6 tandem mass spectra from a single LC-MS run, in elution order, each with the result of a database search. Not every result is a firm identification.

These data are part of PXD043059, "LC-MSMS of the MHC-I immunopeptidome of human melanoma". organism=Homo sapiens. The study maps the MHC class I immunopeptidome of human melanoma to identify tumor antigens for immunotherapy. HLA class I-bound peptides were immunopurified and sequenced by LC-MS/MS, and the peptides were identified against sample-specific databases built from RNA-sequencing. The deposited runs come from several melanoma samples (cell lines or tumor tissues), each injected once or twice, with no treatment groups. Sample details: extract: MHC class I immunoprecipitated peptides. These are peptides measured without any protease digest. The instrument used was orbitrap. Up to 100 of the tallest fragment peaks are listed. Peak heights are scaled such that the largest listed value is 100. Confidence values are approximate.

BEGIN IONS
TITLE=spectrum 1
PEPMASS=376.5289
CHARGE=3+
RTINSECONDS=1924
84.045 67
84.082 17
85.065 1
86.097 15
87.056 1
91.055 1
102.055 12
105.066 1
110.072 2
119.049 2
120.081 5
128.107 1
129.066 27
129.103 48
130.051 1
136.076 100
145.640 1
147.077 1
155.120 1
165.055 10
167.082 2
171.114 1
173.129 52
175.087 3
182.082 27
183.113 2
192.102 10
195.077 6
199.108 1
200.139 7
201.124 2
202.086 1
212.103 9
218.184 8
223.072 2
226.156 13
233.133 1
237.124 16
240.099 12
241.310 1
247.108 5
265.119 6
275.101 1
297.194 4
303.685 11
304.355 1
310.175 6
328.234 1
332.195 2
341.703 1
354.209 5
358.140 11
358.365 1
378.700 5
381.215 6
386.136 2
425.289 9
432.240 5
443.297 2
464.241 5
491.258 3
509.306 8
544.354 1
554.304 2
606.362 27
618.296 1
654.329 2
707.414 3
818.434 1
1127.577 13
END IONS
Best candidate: EQYTPKAKY [0.98]
Modifications: none
Precursor mass error: -0.9 ppm
Intensity explained: 52%
Bonds covered: 6 of 8
Source protein: Fatty acid synthase (FASN, P49327)
Explained peaks:
182.082: y1
310.175: y2
381.215: y3
509.306: y4
606.362: y5
303.685: y5²⁺
707.414: y6
354.209: y6²⁺
147.077: y2-NH3²⁺
491.258: y8-NH3²⁺
240.099: b2-H2O
102.055: a1
1127.577: parent
297.194: internal PKA
328.234: internal KAK
425.289: internal PKAK
84.045: E-H2O immonium
84.082: K-NH3 immonium
136.076: Y immonium

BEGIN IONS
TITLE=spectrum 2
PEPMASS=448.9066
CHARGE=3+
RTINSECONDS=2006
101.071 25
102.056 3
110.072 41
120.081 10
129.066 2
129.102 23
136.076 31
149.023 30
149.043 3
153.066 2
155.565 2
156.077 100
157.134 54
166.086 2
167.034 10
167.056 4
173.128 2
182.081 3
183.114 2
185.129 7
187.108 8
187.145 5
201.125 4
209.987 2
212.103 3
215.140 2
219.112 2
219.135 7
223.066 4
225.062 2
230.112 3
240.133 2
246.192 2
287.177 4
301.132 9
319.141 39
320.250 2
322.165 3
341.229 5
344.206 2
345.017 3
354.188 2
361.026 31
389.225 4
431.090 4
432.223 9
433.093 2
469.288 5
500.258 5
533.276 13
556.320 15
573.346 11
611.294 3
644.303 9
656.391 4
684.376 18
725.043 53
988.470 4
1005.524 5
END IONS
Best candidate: AIRQSQQTLYH [0.99]
Modifications: none
Precursor mass error: +2.5 ppm
Intensity explained: 60%
Bonds covered: 9 of 10
Source protein: Kazrin (KAZN, Q674X7)
Explained peaks:
156.077: y1
319.141: y2
432.223: y3
533.276: y4
185.129: b2
341.229: b3
469.288: b4
556.320: b5
684.376: b6
301.132: y2-H2O
644.303: y5-NH3
322.165: y5-H2O²⁺
157.134: a2
187.145: internal TL-CO
212.103: internal QT-H2O
215.140: internal TL
230.112: internal QT
500.258: internal RQSQ
101.071: Q immonium
110.072: H immonium
136.076: Y immonium

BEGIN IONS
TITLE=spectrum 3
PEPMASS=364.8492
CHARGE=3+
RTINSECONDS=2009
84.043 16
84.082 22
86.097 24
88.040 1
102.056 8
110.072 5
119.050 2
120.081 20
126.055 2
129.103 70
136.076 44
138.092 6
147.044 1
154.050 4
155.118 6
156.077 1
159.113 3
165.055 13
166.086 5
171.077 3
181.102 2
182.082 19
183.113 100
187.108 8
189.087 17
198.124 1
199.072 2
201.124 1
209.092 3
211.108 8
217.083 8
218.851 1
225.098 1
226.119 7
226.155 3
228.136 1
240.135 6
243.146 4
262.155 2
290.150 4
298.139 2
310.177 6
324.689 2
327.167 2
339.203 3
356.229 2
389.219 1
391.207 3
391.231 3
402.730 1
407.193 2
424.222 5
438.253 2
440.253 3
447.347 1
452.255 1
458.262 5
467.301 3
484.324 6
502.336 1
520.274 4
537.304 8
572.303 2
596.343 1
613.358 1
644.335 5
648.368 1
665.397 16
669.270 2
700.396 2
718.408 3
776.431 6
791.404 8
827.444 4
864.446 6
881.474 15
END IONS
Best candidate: no reliable match

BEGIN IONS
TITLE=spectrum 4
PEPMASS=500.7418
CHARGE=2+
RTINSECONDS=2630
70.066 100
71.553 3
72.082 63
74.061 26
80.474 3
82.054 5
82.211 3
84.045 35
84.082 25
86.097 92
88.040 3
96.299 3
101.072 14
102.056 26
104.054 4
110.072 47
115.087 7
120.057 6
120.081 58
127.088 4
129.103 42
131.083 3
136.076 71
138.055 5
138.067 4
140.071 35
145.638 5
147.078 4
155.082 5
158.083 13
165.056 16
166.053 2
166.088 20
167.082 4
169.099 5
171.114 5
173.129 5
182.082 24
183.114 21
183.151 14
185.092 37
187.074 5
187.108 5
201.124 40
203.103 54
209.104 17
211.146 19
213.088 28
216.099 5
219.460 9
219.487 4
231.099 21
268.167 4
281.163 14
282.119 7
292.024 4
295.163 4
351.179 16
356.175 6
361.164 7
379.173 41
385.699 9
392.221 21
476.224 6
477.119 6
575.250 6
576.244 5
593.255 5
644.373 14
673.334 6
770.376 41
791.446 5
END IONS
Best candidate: ETPGSHPLY [0.75]
Explained peaks:
182.082: y1
295.163: y2
392.221: y3
673.334: y6
770.376: y7
385.699: y7²⁺
231.099: b2
213.088: b2-H2O
102.056: a1
203.103: a2
127.088: internal PG-CO
155.082: internal PG
183.151: internal PL-CO
211.146: internal PL
282.119: internal GSH
379.173: internal PGSH
70.066: P immonium
74.061: T immonium
84.045: E-H2O immonium
86.097: L/I immonium
110.072: H immonium
136.076: Y immonium

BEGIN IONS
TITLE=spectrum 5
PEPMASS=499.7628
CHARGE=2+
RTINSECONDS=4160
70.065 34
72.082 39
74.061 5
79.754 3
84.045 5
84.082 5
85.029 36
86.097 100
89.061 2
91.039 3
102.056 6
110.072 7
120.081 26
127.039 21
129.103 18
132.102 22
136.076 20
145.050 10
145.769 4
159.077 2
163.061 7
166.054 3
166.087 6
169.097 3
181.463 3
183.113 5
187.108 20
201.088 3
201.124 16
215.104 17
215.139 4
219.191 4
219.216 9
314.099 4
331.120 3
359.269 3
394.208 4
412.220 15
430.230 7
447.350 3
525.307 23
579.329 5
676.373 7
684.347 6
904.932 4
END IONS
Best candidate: not identified

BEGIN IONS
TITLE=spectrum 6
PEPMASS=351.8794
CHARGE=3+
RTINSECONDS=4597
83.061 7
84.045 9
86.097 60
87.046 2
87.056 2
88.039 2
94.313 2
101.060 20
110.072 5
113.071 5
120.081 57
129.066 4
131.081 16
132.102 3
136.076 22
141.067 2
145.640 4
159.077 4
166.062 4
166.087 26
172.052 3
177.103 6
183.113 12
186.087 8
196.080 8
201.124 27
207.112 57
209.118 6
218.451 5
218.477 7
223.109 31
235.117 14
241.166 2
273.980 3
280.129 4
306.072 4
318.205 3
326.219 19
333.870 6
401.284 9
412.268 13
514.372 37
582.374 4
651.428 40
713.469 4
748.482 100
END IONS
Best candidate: ASFPHLRIL [0.98]
Modifications: none
Precursor mass error: +3.1 ppm
Intensity explained: 53%
Bonds covered: 6 of 8
Source protein: Primary cilium assembly protein FAM149B1 (FAM149B1, Q96BN6)
Explained peaks:
132.102: y1
401.284: y3
514.372: y4
651.428: y5
326.219: y5²⁺
748.482: y6
159.077: b2
141.067: b2-H2O
131.081: a2
235.117: internal PH
86.097: L/I immonium
110.072: H immonium
120.081: F immonium